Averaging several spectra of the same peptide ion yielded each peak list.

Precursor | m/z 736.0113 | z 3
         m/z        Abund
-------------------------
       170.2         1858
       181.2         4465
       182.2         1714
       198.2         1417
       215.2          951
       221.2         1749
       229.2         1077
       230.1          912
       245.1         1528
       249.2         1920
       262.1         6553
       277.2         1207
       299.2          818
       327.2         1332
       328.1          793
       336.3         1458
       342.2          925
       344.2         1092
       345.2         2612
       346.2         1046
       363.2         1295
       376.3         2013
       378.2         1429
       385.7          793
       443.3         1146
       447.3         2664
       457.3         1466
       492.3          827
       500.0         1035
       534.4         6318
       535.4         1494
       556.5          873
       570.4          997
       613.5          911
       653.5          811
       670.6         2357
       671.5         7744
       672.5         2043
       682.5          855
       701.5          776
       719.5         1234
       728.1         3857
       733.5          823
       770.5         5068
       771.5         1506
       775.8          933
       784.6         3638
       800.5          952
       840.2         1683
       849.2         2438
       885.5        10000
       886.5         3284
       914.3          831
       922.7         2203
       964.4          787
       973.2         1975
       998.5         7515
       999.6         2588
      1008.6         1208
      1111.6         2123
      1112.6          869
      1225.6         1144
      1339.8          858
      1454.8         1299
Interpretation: NM[+15.9949]TFEIDNNLIDVHSAGSGR
Confidence: confident, 99%
Modifications: oxidation on M2 | Bond coverage: 15 of 19 | Residues whose order the peaks leave open: N1-M2, G17-R20
Peak assignments: {"885.5": "y9", "671.5": "y7", "998.5": "y10", "262.1": "b2", "534.4": "y6", "770.5": "y8", "728.1": "y14++", "784.6": "y15++", "886.5": "y9 iso1", "447.3": "y5", "345.2": "b3-H2O", "999.6": "y10 iso1", "849.2": "y16++", "670.6": "y13++", "922.7": "y17++", "1111.6": "y11", "672.5": "y7 iso1", "376.3": "y4", "973.2": "y18++", "840.2": "y16-H2O++", "245.1": "b2-NH3", "771.5": "y8 iso1", "535.4": "y6 iso1", "336.3": "y7++", "1454.8": "y14", "363.2": "b3", "443.3": "y9++", "1225.6": "y12", "500.0": "y10++", "613.5": "y12++", "556.5": "y11++", "1112.6": "y11 iso1", "1339.8": "y13", "492.3": "b4-H2O", "385.7": "y8++"}

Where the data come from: The sample is from Zea mays. The spectra were recorded with HCD fragmentation. The fragment scans are low resolution (about ±0.5 m/z).